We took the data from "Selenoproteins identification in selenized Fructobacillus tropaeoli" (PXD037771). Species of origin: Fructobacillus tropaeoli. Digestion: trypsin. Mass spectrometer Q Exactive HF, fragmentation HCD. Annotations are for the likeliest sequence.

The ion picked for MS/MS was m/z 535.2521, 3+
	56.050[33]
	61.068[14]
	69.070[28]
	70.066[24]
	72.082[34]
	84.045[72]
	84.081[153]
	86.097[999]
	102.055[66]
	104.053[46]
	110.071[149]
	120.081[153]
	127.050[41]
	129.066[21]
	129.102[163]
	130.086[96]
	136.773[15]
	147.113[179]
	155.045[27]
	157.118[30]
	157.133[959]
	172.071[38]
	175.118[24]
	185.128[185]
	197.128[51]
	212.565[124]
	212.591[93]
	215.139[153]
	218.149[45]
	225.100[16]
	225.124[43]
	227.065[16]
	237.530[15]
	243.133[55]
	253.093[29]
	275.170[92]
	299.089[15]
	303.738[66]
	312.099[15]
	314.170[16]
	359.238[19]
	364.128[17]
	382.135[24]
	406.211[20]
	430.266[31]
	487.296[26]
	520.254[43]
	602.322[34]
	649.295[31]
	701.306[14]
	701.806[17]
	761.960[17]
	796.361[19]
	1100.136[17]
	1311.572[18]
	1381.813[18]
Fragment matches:
147.11 y1
218.15 y2
275.17 y3
406.21 y4
520.25 y5
649.30 y6
796.36 y7
185.13 b2
314.17 b3
129.10 y1-H2O
130.09 y1-NH3
701.31 y12-H2O++
701.81 y12-NH3++
1311.57 b11-H2O
157.13 a2
129.07 GA internal
215.14 IE-CO internal
225.10 DH-CO internal
225.12 IE-H2O internal
243.13 IE internal
253.09 DH internal
382.14 EDH internal
84.05 immonium E-H2O
84.08 immonium K-NH3
86.10 immonium L/I
102.06 immonium E
104.05 immonium M
110.07 immonium H
120.08 immonium F
Likeliest peptide: AIELEDHFENMGAK (almost certain)
Modified residues: none | Calculated monoisotopic mass: 1602.7348 Da | Precursor mass error: -0.2 ppm | Matched intensity: 81% | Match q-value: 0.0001 | Protein match: Chaperonin GroEL (groEL, A0A3F3GZF0) | Protein positions: 58-71 | Species: Fructobacillus tropaeoli | Stretches of unproven order: A1-I2, L4-H7